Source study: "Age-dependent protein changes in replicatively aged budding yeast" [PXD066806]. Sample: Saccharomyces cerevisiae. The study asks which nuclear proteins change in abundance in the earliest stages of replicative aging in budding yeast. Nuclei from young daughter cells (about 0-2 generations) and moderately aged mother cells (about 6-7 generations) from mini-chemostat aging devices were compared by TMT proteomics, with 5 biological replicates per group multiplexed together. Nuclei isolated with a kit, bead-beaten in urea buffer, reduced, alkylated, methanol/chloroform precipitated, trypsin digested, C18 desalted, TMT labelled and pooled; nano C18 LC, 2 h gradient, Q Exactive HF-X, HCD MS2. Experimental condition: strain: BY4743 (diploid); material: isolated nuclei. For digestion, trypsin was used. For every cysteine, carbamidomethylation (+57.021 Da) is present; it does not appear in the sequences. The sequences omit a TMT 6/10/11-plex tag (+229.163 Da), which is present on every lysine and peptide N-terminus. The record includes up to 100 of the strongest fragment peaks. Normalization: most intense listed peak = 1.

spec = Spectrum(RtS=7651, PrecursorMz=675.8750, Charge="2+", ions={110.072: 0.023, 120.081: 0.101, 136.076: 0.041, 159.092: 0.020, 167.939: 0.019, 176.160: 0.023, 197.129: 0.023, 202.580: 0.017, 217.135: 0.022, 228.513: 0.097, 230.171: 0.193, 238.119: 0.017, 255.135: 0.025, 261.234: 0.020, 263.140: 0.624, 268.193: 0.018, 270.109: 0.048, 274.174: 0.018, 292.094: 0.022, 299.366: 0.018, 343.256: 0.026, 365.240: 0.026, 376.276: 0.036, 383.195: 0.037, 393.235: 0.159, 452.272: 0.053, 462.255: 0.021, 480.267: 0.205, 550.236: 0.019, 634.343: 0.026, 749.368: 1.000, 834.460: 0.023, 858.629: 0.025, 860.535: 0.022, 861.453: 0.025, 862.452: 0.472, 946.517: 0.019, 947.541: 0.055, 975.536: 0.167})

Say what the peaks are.
263.140 y2, 393.235 b1, 480.267 b2, 634.343 b4, 749.368 b5, 862.452 b6, 975.536 b7, 462.255 b2-H2O, 365.240 a1, 452.272 a2, 834.460 a6, 947.541 a7, 270.109 int PGD, 383.195 int PGDL, 120.081 Imm-F, 136.076 Imm-Y, 230.171 cleaved tag

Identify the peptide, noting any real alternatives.
YSPGDLIIPF [0.99]

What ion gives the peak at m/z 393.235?
Identity of m/z 393.235: b1 - the first residue (Y), charge 1+.

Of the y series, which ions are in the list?
y2.

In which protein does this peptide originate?
Obg-like ATPase 1 (OLA1, P38219), residues 256 to 265.

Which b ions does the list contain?
b1, b2, b4, b5, b6 and b7.